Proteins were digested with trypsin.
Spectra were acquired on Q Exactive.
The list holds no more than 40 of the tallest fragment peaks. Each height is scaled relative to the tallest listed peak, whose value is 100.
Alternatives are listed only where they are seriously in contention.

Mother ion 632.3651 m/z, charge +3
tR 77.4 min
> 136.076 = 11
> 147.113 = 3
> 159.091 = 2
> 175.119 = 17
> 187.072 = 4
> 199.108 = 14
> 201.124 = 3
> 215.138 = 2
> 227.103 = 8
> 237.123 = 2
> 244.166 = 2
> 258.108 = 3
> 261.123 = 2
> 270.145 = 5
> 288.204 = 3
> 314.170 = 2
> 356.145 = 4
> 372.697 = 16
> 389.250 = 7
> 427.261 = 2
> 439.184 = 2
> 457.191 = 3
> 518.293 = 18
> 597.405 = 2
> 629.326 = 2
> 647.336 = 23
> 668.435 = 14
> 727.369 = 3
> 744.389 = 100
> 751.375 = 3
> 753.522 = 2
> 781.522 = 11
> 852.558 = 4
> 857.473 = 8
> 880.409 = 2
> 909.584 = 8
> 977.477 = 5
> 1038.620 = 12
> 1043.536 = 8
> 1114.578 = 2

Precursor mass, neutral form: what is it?
1894.073 Da, from (m/z − 1.00728) × 3.

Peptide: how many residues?
The peptide has 17 residues.

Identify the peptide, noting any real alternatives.
KLLLEALAGELPEETIR
How sure: very high, 99%

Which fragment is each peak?
* 175.119 = y1
* 187.072 = int GE
* 199.108 = int PE-CO
* 215.138 = int TI
* 227.103 = int PE
* 258.108 = int AGE
* 288.204 = y2
* 314.170 = int LEA
* 356.145 = int PEE
* 372.697 = y6^2
* 389.250 = y3
* 457.191 = int PEET
* 518.293 = y4
* 629.326 = y5-H2O
* 647.336 = y5
* 668.435 = b6
* 727.369 = y6-NH3
* 744.389 = y6
* 753.522 = a7
* 781.522 = b7
* 852.558 = b8
* 857.473 = y7
* 909.584 = b9
* 1038.620 = b10
* 1043.536 = y9
* 1114.578 = y10

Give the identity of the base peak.
m/z 744.389 is identified as y6, representing the last 6 residues (PEETIR), charge 1+.

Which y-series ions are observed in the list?
y1, y2, y3, y4, y5, y6, y7, y9 and y10.

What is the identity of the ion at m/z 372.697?
Peak at m/z 372.697, assigned y6^2: the last 6 residues (PEETIR), charge 2+.